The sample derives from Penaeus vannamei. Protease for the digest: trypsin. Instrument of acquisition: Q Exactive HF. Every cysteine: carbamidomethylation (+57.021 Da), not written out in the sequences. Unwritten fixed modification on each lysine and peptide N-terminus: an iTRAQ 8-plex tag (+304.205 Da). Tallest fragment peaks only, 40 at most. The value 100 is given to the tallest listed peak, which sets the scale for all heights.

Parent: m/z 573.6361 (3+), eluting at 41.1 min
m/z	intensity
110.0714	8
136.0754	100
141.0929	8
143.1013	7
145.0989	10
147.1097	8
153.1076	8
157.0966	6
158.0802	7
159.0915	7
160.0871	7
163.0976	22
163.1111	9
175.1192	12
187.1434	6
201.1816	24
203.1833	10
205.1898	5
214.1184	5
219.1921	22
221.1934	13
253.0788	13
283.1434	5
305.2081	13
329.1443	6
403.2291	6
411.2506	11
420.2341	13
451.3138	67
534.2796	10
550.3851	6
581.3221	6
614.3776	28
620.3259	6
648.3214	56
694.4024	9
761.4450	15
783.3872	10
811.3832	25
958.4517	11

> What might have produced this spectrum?
DNNYFFYK
Chance of being right: 0.99
Not ruled out: none in contention

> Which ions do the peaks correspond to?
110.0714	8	none
136.0754	100	Y immonium
141.0929	8	none
143.1013	7	none
145.0989	10	none
147.1097	8	none
153.1076	8	none
157.0966	6	none
158.0802	7	none
159.0915	7	none
160.0871	7	none
163.0976	22	none
163.1111	9	none
175.1192	12	none
187.1434	6	none
201.1816	24	none
203.1833	10	none
205.1898	5	none
214.1184	5	none
219.1921	22	none
221.1934	13	none
253.0788	13	none
283.1434	5	none
305.2081	13	whole tag
329.1443	6	none
403.2291	6	none
411.2506	11	none
420.2341	13	b(1)
451.3138	67	y(1)
534.2796	10	b(2)
550.3851	6	none
581.3221	6	none
614.3776	28	y(2)
620.3259	6	a(3)
648.3214	56	b(3)
694.4024	9	none
761.4450	15	y(3)
783.3872	10	a(4)
811.3832	25	b(4)
958.4517	11	b(5)

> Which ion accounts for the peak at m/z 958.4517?
m/z 958.4517: b(5), the first 5 residues (DNNYF), charge 1+.

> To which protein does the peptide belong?
Glucosidase II subunit alpha (C7M84_001073, A0A3R7PRD0), residues 448 to 455.